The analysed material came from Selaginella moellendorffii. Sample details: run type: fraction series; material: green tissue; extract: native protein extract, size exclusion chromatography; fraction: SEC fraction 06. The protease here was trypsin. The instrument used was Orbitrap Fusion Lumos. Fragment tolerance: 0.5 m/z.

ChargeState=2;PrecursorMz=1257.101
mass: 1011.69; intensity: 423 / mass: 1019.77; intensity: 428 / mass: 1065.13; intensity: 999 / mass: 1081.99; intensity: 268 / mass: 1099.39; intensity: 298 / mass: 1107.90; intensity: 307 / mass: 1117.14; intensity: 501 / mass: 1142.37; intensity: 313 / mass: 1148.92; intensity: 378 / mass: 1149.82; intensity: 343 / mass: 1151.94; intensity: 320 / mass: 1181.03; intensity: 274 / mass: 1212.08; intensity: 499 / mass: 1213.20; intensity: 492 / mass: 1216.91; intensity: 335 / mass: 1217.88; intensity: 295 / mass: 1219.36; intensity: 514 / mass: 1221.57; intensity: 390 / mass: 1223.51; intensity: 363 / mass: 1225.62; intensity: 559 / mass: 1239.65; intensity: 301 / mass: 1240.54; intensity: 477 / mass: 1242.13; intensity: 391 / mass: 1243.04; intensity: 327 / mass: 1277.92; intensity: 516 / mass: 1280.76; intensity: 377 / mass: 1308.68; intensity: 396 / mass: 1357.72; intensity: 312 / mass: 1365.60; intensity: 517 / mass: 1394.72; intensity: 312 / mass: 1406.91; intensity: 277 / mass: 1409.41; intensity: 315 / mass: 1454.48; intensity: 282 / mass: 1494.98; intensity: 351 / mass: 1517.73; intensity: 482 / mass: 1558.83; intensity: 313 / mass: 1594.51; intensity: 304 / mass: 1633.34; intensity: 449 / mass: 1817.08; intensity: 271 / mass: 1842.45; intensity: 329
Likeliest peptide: AAFSFIDELLEEEDDDVLSSLR (60%); something else (40%)
Neutral mass: 2512.187 Da
Fragment ions: 1019.77 is y(9), 1148.92 is y(10), 1277.92 is y(11), 1406.91 is y(12), 1107.90 is b(10), 1494.98 is b(13), 1149.82 is y(10) iso1